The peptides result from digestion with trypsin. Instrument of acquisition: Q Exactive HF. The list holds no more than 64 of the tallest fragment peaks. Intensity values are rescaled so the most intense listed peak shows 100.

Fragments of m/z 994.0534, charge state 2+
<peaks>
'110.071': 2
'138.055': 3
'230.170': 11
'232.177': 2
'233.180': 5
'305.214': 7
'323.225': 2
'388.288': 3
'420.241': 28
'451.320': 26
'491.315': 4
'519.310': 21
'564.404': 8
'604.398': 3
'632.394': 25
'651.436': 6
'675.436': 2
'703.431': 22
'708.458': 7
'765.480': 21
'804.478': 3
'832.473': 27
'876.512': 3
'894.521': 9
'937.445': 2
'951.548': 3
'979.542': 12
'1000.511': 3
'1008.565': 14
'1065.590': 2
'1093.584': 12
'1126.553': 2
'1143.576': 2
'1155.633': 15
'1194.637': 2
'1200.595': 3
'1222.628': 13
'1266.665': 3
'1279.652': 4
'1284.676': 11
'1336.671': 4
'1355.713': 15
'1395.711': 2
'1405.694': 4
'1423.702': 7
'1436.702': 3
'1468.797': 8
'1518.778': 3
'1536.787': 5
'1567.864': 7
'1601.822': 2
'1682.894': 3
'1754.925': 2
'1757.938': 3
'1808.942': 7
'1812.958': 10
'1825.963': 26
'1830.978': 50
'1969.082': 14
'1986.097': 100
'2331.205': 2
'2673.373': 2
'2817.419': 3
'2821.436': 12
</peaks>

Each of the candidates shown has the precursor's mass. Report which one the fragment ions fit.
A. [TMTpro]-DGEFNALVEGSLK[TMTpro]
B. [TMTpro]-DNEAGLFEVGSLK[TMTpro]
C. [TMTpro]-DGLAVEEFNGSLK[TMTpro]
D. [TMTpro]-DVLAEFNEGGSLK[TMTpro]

D

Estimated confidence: almost certain
Assignments: 451.320 [y_1] | 564.404 [y_2] | 651.436 [y_3] | 708.458 [y_4] | 765.480 [y_5] | 894.521 [y_6] | 1008.565 [y_7] | 1155.633 [y_8] | 1284.676 [y_9] | 1355.713 [y_10] | 1468.797 [y_11] | 1567.864 [y_12] | 420.241 [b_1] | 519.310 [b_2] | 632.394 [b_3] | 703.431 [b_4] | 832.473 [b_5] | 979.542 [b_6] | 1093.584 [b_7] | 1222.628 [b_8] | 1279.652 [b_9] | 1336.671 [b_10] | 1423.702 [b_11] | 1536.787 [b_12] | 876.512 [y_6-H2O] | 1266.665 [y_9-H2O] | 1405.694 [b_11-H2O] | 1518.778 [b_12-H2O] | 491.315 [a_2] | 604.398 [a_3] | 675.436 [a_4] | 804.478 [a_5] | 951.548 [a_6] | 1065.590 [a_7] | 1194.637 [a_8] | 1395.711 [a_11] | 305.214 [whole tag]